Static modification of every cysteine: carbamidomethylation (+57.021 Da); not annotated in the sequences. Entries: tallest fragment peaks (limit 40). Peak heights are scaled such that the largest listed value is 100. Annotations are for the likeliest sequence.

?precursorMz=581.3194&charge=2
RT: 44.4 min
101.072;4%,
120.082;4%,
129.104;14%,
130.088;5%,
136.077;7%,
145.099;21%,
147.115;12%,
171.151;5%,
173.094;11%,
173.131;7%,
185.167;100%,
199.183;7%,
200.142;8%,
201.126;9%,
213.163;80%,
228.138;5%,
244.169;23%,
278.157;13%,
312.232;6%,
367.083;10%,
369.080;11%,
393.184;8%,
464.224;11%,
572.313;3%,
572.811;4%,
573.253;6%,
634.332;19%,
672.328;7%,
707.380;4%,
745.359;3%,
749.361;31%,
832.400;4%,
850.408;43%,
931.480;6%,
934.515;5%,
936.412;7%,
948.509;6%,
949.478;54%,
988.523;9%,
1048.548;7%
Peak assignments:
147.115 → y1 +K
278.157 → y2 +M
393.184 → y3 +D
464.224 → y4 +A
634.332 → y6 +GI
749.361 → y7 +N[+0.9840]
850.408 → y8 +T
949.478 → y9 +V
1048.548 → y10 +V
213.163 → b2 +IV
312.232 → b3 +V
129.104 → y1-H2O
130.088 → y1-NH3
832.400 → y8-H2O
185.167 → a2
572.313 → prec-H2O 2+
572.811 → prec-NH3 2+
173.131 → int VT-CO
201.126 → int VT
Proposed peptides:
- IVVTN[+0.9840]GIADMK | secure
Theoretical neutral mass: 1160.6111 Da | Matched intensity: 72% | Bonds covered: 9 of 10 | Protein: Peptidoglycan binding domain protein (BN424_mp0035, A0A1Z5AWZ2) | Observed mass: 1160.624 Da | Residues the ladder does not order: G6-I7

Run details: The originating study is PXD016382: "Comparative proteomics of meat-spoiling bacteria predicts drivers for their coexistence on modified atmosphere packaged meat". The sample: material: bacterial cells; medium: meat simulation medium; time: exponential growth phase. Digested with trypsin. Note that the data were acquired on Q Exactive HF-X with HCD fragmentation.